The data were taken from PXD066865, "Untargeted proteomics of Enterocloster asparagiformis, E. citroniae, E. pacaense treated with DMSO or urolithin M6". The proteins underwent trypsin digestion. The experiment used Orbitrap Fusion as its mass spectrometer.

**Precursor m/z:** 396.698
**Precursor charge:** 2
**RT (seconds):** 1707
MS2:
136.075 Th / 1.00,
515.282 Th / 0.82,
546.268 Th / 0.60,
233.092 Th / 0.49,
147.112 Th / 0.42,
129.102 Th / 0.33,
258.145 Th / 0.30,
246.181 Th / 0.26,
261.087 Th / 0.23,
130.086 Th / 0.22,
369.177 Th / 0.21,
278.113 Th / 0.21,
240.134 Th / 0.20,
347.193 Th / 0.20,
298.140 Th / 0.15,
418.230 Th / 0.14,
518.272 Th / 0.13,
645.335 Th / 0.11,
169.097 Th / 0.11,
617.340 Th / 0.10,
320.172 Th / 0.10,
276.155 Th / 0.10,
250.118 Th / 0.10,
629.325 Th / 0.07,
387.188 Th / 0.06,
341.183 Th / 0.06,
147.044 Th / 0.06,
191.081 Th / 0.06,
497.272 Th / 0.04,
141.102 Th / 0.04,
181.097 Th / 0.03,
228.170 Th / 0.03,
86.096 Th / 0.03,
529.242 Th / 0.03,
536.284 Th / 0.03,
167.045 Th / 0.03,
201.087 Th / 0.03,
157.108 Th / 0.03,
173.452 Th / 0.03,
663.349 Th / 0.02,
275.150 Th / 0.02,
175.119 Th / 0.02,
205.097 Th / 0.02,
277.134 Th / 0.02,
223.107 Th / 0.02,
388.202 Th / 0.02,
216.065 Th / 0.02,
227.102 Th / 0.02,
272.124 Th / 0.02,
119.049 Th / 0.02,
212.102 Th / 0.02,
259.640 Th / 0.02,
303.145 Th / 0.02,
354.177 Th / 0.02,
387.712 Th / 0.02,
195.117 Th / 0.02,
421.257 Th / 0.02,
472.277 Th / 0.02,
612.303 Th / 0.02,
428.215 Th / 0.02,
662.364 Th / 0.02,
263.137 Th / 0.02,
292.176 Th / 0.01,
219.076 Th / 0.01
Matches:
- YNPAAEK (prob. 0.99)
Modifications: none
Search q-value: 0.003
Observed mass: 791.381 Da
Order not shown by the fragments: none
Ions assigned: 147.112 = y1 +K, 276.155 = y2 +E, 347.193 = y3 +A, 418.230 = y4 +A, 515.282 = y5 +P, 258.145 = y5 2+, 629.325 = y6 +N, 278.113 = b2 +YN, 129.102 = y1-H2O, 130.086 = y1-NH3, 497.272 = y5-H2O, 612.303 = y6-NH3, 261.087 = b2-NH3, 250.118 = a2, 141.102 = PA-CO internal, 169.097 = PA internal, 201.087 = AE internal, 212.102 = NP internal, 240.134 = PAA internal, 272.124 = AAE internal, 354.177 = NPAA internal, 369.177 = PAAE internal, 136.075 = Imm-Y